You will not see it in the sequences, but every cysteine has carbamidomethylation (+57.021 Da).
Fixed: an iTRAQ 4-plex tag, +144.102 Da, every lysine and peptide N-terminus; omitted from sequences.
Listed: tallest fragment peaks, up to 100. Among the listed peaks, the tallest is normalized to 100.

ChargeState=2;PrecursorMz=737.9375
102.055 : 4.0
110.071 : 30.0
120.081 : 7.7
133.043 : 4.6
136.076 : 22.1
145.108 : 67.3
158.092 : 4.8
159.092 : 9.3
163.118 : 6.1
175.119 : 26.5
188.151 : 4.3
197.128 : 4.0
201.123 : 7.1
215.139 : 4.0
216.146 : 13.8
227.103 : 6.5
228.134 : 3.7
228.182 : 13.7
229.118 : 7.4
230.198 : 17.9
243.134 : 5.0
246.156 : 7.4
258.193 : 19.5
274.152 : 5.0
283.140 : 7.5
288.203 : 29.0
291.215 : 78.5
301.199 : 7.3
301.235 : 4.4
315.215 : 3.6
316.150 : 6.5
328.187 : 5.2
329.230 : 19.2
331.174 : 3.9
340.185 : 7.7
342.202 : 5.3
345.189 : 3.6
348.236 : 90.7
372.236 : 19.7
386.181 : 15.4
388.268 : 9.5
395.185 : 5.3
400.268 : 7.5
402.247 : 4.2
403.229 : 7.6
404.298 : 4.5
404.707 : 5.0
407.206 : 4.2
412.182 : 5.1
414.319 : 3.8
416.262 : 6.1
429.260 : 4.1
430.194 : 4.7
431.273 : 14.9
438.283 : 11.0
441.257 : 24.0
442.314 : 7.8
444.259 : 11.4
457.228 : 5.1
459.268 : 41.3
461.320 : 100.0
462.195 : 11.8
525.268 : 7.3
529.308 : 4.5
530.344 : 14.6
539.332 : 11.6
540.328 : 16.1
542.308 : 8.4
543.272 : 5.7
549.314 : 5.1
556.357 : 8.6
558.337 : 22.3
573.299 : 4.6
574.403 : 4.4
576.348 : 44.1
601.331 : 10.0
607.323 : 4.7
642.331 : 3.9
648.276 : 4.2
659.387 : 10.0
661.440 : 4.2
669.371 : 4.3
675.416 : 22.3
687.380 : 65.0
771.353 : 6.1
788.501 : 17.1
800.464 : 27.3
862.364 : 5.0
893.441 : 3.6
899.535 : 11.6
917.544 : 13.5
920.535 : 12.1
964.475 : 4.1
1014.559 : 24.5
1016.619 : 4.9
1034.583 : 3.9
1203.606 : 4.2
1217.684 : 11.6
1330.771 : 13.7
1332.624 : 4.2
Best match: LGGSVELVDIGK
Confidence in the match: 0.99
Modifications: only the fixed ones
Monoisotopic mass: 1473.8646 Da
Share of listed intensity explained: 61%
Bond coverage: 11 of 11
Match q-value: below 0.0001
Stretches of unproven order: none
Fragment assignments: E immonium (102.055); intact tag (145.108); internal VE-CO (201.123); internal EL-CO (215.139); internal VE (229.118); a1 (230.198); internal EL (243.134); b1 (258.193); y1 (291.215); b2 (315.215); internal SVE (316.150); internal LVD (328.187); internal VEL (342.202); y2 (348.236); b3 (372.236); a4 (431.273); b4-H2O (441.257); internal ELVD (457.228); b4 (459.268); y3 (461.320); a5 (530.344); b5-H2O (540.328); b5 (558.337); y4 (576.348); a6 (659.387); b6-H2O (669.371); y5 (675.416); b6 (687.380); y6 (788.501); b7 (800.464); b8 (899.535); y7 (917.544); b9 (1014.559); y8 (1016.619); y11 (1217.684)

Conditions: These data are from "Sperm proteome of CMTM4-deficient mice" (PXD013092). Organism of origin: Mus musculus. Sample details: material: sperm; itraq mix: Cmtm4 knockout and wild type. Peptides were generated by digestion with trypsin. Acquisition was done on Q Exactive.